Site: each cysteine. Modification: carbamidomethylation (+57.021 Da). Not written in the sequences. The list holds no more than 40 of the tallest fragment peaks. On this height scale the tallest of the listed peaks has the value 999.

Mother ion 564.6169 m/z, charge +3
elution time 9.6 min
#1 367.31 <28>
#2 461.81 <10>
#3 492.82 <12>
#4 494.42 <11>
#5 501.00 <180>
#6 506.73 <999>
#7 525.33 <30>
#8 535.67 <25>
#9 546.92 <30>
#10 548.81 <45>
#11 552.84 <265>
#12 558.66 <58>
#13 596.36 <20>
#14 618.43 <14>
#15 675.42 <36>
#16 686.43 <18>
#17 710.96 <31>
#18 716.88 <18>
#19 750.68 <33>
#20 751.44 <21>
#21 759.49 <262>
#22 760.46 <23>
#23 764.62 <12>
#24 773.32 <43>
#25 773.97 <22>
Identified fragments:
y14^3 506.73
y14^2 759.49
b10^2 548.81
b15^2 773.32
y12^2 675.42
y13^2 710.96
y5 525.33
y7^2 367.31
y6 596.36
Possible identities: {"SSPANNHNHHAPPAIK": "99%"}
Modifications: none
Molecular formula: C72H110N26O22
Error: +0.0 ppm
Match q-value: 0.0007
Neutral mass: 1690.829 Da

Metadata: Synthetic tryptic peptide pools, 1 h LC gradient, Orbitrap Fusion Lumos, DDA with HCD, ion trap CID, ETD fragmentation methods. Experimental condition: run type: standard; material: synthetic tryptic peptide pool. Fragmentation mode: CID. MS2 resolution: low (0.5 m/z tolerance). The sample consists of synthetic peptides.